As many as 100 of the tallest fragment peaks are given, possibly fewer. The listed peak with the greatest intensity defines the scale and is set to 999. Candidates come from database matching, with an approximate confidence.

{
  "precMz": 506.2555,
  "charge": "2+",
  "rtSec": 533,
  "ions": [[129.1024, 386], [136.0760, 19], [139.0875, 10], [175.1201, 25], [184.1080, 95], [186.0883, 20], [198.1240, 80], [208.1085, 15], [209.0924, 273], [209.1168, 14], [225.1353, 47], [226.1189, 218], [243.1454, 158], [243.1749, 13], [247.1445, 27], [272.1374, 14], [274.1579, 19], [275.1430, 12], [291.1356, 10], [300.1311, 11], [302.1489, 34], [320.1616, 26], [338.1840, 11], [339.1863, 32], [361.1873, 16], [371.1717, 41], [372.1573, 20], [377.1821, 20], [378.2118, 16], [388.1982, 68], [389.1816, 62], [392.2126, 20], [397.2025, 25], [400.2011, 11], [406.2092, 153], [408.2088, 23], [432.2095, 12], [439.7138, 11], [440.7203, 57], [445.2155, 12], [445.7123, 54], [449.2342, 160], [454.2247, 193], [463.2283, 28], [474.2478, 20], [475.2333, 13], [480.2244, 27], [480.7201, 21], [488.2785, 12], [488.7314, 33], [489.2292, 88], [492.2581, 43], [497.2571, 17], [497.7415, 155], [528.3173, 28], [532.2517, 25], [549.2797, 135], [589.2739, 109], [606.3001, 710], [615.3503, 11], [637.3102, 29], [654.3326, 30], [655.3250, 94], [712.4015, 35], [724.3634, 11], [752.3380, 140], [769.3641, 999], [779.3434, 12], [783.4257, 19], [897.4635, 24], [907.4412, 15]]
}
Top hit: NKYGPYRN - confident, 98%
Calculated monoisotopic mass: 1010.4934 Da
Protein: Tetrahydromethanopterin S-methyltransferase subunit E (mtrE, Q6LWZ4)
Observed mass: 1010.496 Da
Order not fixed by the main ion series: P5-N8
What each peak is: {"immonium Y": 136.0760, "b_2-H2O": 225.1353, "b_2-NH3": 226.1189, "b_2": 243.1454, "y_2-NH3": 272.1374, "y_4++": 275.1430, "a_3": 378.2118, "b_3-H2O": 388.1982, "b_3-NH3": 389.1816, "b_3": 406.2092, "y_7-NH3++": 440.7203, "b_4-H2O": 445.2155, "y_7++": 449.2342, "b_4": 463.2283, "internal GPYR": 474.2478, "p-NH3++": 497.7415, "y_4-NH3": 532.2517, "y_4": 549.2797, "y_5-NH3": 589.2739, "y_5": 606.3001, "y_6-NH3": 752.3380, "y_6": 769.3641, "y_7": 897.4635}

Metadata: The study's record names Nitratidesulfovibrio vulgaris str. Hildenborough and Methanococcus maripaludis S2. The proteins had been digested by trypsin. Run on Orbitrap Exploris 480, fragmented with HCD.